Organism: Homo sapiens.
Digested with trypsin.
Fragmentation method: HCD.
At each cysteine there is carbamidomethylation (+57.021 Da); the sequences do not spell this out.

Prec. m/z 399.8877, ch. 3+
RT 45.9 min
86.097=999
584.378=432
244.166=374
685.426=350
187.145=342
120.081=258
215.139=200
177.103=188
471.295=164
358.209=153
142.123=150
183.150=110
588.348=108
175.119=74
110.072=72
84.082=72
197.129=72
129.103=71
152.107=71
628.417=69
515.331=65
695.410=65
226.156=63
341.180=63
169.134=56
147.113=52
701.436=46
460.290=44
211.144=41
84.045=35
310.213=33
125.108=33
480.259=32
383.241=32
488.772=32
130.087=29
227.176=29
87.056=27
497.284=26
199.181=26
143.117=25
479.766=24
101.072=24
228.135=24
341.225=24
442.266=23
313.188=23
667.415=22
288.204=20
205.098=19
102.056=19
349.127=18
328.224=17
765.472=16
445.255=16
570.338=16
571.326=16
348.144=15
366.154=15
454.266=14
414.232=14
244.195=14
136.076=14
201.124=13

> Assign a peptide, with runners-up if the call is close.
GFNNHINLIR
Confidence in the match: confident

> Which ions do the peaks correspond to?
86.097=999 Imm-L/I
584.378=432 ?
244.166=374 ?
685.426=350 ?
187.145=342 ?
120.081=258 Imm-F
215.139=200 ?
177.103=188 a2
471.295=164 ?
358.209=153 ?
142.123=150 ?
183.150=110 ?
588.348=108 ?
175.119=74 y1
110.072=72 Imm-H
84.082=72 ?
197.129=72 ?
129.103=71 ?
152.107=71 ?
628.417=69 y5
515.331=65 y4
695.410=65 ?
226.156=63 ?
341.180=63 ?
169.134=56 ?
147.113=52 ?
701.436=46 ?
460.290=44 ?
211.144=41 ?
84.045=35 ?
310.213=33 ?
125.108=33 ?
480.259=32 ?
383.241=32 y6^2+
488.772=32 y8-17^2+
130.087=29 ?
227.176=29 ?
87.056=27 Imm-N
497.284=26 y8^2+
199.181=26 ?
143.117=25 ?
479.766=24 ?
101.072=24 ?
228.135=24 ?
341.225=24 ?
442.266=23 ?
313.188=23 ?
667.415=22 ?
288.204=20 y2
205.098=19 b2
102.056=19 ?
349.127=18 ?
328.224=17 ?
765.472=16 y6
445.255=16 ?
570.338=16 ?
571.326=16 ?
348.144=15 ?
366.154=15 internal-NNH
454.266=14 ?
414.232=14 ?
244.195=14 ?
136.076=14 ?
201.124=13 ?

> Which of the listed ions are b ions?
b2.

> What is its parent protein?
Tetratricopeptide repeat protein 13 (TTC13, Q8NBP0), residues 596 to 605.

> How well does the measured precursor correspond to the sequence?
m/z calculated: 399.8878. Resulting error: -0.1 ppm.

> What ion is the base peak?
Ion: Imm-L/I. m/z: 86.097. Corresponds to the immonium ion of leucine or isoleucine.